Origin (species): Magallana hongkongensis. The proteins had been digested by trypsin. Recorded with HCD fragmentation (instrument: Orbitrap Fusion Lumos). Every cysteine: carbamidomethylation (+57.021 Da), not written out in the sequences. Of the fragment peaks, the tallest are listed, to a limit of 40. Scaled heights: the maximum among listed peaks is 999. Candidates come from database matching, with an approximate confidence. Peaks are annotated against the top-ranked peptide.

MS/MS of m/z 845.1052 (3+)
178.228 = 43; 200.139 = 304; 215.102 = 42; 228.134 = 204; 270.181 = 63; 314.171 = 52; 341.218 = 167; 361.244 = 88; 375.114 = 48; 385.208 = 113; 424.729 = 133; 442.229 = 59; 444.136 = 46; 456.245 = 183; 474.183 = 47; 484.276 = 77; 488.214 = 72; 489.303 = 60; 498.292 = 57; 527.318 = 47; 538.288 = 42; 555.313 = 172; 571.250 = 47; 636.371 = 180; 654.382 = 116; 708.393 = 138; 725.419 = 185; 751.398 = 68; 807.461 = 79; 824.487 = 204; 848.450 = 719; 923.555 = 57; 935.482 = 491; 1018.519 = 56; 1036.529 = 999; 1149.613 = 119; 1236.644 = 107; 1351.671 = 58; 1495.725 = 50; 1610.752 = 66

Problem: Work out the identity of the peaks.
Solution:
| m/z | ion |
|---|---|
| 361.244 | y_3 +TLK |
| 489.303 | y_4 +Q |
| 636.371 | y_5 +F |
| 751.398 | y_6 +D |
| 848.450 | y_7 +P |
| 424.729 | y_7^2 |
| 935.482 | y_8 +S |
| 1036.529 | y_9 +T |
| 1149.613 | y_10 +I |
| 1236.644 | y_11 +S |
| 1351.671 | y_12 +D |
| 1495.725 | y_14 +GS |
| 1610.752 | y_15 +D |
| 228.134 | b_2 +NL |
| 341.218 | b_3 +L |
| 456.245 | b_4 +D |
| 555.313 | b_5 +V |
| 654.382 | b_6 +V |
| 725.419 | b_7 +A |
| 824.487 | b_8 +V |
| 923.555 | b_9 +V |
| 1018.519 | y_9-18 |
| 538.288 | b_5-17 |
| 708.393 | b_7-17 |
| 807.461 | b_8-17 |
| 200.139 | a_2 |
| 527.318 | a_5 |
| 215.102 | internal DV |
| 270.181 | internal VVA |
| 314.171 | internal DVV |
| 375.114 | internal DGSD |
| 385.208 | internal DVVA |
| 488.214 | internal PDFQ |

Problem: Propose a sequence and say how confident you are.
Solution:
#1 NLLDVVAVVDGSDSITSPDFQTLK (99%)

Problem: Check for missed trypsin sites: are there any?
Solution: Missed sites: 0.

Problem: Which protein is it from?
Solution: Cartilage matrix protein (A0A8W8N6E5, Magallana gigas), residues 146 to 169.

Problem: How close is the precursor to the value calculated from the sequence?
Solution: Calculated m/z: 845.1059; error: -0.8 ppm.

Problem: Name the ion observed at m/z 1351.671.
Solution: Identity of m/z 1351.671: y_12 - the last 12 residues (DSITSPDFQTLK), charge 1+.